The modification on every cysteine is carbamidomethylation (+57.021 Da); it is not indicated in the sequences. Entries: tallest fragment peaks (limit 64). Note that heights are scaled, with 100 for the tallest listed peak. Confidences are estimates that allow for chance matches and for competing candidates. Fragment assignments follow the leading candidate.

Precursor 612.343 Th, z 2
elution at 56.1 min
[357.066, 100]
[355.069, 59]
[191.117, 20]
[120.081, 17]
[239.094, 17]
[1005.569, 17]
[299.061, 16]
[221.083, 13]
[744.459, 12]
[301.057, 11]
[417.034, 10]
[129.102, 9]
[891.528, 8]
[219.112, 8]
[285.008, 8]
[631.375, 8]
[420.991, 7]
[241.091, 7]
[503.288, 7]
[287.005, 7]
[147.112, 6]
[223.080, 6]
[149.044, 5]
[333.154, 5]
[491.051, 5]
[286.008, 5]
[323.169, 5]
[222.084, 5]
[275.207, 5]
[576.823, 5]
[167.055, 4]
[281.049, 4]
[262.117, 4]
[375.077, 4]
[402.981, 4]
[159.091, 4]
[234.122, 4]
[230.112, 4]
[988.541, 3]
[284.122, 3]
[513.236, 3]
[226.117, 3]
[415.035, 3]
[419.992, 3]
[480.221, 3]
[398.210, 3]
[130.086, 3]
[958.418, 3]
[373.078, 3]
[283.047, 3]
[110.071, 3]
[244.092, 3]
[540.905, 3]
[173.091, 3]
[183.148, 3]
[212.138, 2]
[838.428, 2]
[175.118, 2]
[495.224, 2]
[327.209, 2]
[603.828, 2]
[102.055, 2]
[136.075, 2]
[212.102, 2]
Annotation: immonium E = 102.055, immonium F = 120.081, y1-H2O = 129.102, y1-NH3 = 130.086, y1 = 147.112, a2 = 191.117, b2 = 219.112, y2 = 275.207, b3 = 333.154, b4 = 480.221, y8++ = 503.288, y9++ = 576.823, precursor-NH3++ = 603.828, y5 = 631.375, y6 = 744.459, y7 = 891.528, y8-NH3 = 988.541, y8 = 1005.569
Best hit: AFNFLNEIKK (0.99)
PTMs: none
Calculated monoisotopic mass: 1222.6710 Da
Explained intensity: 27%
Protein match: Vesicle-associated membrane protein 7 (VAMP7, P51809)
Residues: 75-84
Neutral mass: 1222.671 Da
Order taken from the database: N6-I8

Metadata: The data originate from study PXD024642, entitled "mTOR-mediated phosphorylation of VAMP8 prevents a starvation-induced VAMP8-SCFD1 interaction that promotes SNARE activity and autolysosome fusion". Organism(s): Homo sapiens. The sample was digested using trypsin. Spectra from LTQ Orbitrap, fragmentation method HCD.